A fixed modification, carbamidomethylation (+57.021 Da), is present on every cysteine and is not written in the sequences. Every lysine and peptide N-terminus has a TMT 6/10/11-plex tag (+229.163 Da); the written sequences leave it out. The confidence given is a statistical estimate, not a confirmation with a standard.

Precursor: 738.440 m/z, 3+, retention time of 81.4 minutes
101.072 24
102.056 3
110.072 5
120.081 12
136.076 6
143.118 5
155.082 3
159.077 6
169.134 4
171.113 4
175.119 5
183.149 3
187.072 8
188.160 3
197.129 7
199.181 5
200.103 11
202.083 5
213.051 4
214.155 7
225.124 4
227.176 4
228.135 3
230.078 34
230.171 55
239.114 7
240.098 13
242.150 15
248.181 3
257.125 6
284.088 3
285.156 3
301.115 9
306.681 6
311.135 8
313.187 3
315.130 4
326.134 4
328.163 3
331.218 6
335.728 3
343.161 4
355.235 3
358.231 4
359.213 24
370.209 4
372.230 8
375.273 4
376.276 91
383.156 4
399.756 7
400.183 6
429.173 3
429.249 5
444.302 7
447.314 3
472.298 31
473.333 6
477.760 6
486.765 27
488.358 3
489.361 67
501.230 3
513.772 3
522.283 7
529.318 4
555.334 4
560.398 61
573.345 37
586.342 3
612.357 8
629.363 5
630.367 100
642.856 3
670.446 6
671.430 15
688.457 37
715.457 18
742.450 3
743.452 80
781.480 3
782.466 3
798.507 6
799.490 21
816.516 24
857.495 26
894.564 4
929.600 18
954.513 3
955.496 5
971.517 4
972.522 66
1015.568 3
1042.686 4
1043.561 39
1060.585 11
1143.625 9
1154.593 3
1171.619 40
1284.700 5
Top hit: EITGINDAQILQQALK
Probability: 99%
Other candidates: none
Mods: only the fixed ones
Molecular formula: C92[13C]8H171N23[15N]2O30
Calculated monoisotopic mass: 2212.2833 Da
Matched intensity: 82%
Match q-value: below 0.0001
Observed mass: 2212.298 Da
Residues the ladder does not order: none
Interpreted peaks: b4 = 630.367; y1 = 376.276; b5 = 743.452; y2 = 489.361; b7 = 972.522; y3 = 560.398; tag ion = 230.171; b9 = 1171.619; b8 = 1043.561; b3 = 573.345; y4 = 688.457; internal ND = 230.078; b2 = 472.298; b6 = 857.495; y5 = 816.516; b1 = 359.213; Imm-Q = 101.072; y5-NH3 = 799.490; y6 = 929.600; a5 = 715.457; y4-NH3 = 671.430; internal QI = 242.150; internal AQ = 200.103; a9 = 1143.625; internal NDA = 301.115; b4-H2O = 612.357; internal DA = 187.072; a2 = 444.302; internal QI-CO = 214.155; internal TG = 159.077; internal QQ = 257.125; y4-H2O = 670.446; a1 = 331.218; internal GIND = 400.183; b7-NH3 = 955.496; internal ND-CO = 202.083; b10 = 1284.700; internal IL-CO = 199.181; internal GI-CO = 143.118; b3-H2O = 555.334; internal LQQ = 370.209; internal GI = 171.113; internal DAQ = 315.130; internal IL = 227.176; internal IND = 343.161; y7 = 1042.686; internal NDAQ = 429.173; a8 = 1015.568; Imm-E = 102.056; internal QQA = 328.163; internal QIL = 355.235; b9-NH3 = 1154.593; b7-H2O = 954.513; internal IN = 228.135; internal GIN = 285.156; internal AQI = 313.187

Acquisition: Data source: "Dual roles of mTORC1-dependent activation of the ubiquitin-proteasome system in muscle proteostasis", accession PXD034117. This one is from Mus musculus. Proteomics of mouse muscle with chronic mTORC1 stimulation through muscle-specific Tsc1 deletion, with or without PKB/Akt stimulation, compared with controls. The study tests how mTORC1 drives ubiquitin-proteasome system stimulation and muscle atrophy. Recorded for this sample: material: skeletal muscle. For digestion, trypsin was used. The measurements were made on Q Exactive HF.